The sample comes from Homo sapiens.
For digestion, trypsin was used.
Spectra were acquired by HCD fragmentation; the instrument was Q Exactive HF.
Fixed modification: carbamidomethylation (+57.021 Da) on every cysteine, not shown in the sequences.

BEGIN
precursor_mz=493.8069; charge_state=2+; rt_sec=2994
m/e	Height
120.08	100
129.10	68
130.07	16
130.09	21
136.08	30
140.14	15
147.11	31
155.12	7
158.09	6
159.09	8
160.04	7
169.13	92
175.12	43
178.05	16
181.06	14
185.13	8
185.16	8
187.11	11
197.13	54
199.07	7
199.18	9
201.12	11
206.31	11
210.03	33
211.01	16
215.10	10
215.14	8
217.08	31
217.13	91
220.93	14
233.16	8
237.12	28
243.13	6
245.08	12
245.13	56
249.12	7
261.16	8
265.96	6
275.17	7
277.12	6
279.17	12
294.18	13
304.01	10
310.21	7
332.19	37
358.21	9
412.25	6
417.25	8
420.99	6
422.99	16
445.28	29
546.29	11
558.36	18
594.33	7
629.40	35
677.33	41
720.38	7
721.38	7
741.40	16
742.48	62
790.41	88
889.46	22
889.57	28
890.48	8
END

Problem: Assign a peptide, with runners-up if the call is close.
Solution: FPIVLVGNK
Est. probability: 0.90

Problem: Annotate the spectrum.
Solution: 147.11 y1, 417.25 y4, 629.40 y6, 742.48 y7, 245.13 b2, 358.21 b3, 129.10 y1-H2O, 130.09 y1-NH3, 217.13 a2, 310.21 internal PIV, 120.08 immonium F

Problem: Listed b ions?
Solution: b2 and b3.

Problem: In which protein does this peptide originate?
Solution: GTP-binding protein Di-Ras3 (DIRAS3, O95661), residues 145 to 153.

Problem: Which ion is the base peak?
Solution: The identity of the m/z 120.08 peak is immonium F: the immonium ion of phenylalanine.

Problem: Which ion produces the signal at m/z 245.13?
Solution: Ion: b2. m/z: 245.13. Corresponds to the first 2 residues (FP), charge 1+.